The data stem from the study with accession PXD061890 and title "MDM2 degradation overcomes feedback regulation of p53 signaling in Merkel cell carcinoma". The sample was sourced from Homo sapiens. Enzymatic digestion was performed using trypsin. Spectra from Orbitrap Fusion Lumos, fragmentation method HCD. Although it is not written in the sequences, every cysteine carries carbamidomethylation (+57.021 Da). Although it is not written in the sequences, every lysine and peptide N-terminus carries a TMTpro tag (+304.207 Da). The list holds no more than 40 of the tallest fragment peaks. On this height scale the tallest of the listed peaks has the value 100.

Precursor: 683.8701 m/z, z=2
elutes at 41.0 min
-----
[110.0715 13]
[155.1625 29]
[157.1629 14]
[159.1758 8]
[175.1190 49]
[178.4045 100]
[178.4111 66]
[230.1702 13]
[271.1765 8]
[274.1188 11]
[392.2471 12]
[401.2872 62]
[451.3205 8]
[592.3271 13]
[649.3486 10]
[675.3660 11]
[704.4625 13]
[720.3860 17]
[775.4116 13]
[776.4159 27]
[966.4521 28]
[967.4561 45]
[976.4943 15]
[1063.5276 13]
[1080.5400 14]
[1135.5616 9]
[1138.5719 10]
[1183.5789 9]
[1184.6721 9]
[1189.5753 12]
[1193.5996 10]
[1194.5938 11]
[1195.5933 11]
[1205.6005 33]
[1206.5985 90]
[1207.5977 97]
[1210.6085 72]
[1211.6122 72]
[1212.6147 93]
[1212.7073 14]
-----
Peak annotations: {"y1": 175.1190, "y3": 401.2872, "y7": 775.4116, "b1": 392.2471, "b3": 592.3271, "b4": 649.3486, "b5": 720.3860, "b7": 966.4521, "y2-NH3": 271.1765}
Call: SAEGAMDLLR - 0.99
PTMs: only the fixed ones | Formula: C51[13C]7H100N14[15N]2O19S | Calculated monoisotopic mass: 1365.7247 Da | Matched intensity: 18% | Cleavages seen: 6 of 9 | Source protein: Transcription elongation factor A protein 2 (TCEA2, Q15560) | Protein positions: 23-32 | Organism: Homo sapiens | Order not fixed by the main ion series: A2-E3, M6-D7